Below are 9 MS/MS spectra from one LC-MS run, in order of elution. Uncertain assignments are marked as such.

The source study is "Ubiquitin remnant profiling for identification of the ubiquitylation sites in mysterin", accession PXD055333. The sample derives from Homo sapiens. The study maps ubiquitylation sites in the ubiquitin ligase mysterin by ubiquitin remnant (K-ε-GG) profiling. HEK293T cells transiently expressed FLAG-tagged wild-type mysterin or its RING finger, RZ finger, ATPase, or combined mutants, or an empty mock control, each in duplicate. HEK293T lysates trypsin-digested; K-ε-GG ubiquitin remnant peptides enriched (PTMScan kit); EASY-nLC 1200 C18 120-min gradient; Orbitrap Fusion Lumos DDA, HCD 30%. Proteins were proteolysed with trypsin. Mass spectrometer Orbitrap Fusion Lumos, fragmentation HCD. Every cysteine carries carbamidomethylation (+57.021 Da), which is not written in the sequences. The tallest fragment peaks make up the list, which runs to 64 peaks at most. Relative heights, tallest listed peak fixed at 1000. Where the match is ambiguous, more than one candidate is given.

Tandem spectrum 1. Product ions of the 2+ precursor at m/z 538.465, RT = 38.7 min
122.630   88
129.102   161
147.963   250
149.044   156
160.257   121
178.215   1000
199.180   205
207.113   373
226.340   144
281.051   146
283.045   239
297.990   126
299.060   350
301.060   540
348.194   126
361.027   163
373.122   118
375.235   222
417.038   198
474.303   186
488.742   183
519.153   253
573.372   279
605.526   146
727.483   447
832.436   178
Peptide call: no reliable match

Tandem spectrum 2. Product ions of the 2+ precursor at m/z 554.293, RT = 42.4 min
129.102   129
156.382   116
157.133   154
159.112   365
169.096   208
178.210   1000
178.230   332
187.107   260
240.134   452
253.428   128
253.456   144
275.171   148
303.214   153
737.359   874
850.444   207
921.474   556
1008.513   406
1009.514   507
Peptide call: unidentified

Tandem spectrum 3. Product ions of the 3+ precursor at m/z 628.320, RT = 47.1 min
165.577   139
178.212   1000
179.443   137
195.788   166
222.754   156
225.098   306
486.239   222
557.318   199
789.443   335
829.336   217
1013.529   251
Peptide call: SHAAK[GG]CPDIATQLAGTK
Match probability: 0.60
Not ruled out: other 0.40
Marked peaks: [(789.443, "y8"), (225.098, "b2")]

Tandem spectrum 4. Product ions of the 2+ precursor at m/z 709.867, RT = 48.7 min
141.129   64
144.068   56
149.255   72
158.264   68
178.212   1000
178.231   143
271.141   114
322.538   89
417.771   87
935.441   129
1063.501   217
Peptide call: LK[GG]QQLMQMER
Match probability: 0.60
Not ruled out: other 0.40
Marked peaks: [(1063.501, "y8"), (935.441, "y7")]

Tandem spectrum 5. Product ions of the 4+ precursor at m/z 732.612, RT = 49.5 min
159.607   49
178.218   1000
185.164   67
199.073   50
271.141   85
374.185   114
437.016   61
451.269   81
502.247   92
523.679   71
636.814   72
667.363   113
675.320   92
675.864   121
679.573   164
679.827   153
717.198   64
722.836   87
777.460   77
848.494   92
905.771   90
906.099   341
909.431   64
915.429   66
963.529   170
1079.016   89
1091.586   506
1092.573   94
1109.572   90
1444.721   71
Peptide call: unidentified

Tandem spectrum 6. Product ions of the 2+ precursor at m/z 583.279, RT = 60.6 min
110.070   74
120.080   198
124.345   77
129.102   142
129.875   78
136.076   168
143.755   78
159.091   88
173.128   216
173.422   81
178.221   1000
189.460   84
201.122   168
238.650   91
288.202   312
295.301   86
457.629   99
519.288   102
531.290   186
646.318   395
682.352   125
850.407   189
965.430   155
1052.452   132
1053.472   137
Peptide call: LSDGDMTSALR
Match probability: 0.85
Not ruled out: other 0.15
Calculated monoisotopic mass: 1164.5445 Da
Protein's organism: Homo sapiens
Marked peaks: [(288.202, "y2"), (173.128, "a2"), (850.407, "y8"), (201.122, "b2"), (965.430, "y9"), (1052.452, "y10")]

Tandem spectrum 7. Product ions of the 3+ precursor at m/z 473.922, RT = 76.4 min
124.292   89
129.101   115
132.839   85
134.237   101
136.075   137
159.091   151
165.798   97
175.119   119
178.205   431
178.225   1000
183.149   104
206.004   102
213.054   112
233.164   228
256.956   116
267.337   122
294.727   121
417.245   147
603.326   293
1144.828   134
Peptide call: no confident match

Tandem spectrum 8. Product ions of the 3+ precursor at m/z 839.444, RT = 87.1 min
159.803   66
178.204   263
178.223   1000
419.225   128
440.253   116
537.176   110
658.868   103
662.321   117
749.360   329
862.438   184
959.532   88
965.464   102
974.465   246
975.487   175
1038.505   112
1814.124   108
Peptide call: no confident match

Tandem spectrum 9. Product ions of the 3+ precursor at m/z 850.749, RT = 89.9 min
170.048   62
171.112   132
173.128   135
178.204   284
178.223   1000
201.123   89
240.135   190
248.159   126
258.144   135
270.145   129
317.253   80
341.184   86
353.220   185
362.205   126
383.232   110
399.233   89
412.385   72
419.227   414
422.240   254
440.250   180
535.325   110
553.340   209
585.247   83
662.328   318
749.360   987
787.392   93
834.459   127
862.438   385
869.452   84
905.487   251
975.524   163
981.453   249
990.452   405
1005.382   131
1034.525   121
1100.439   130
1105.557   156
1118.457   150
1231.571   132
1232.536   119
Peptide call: no peptide assigned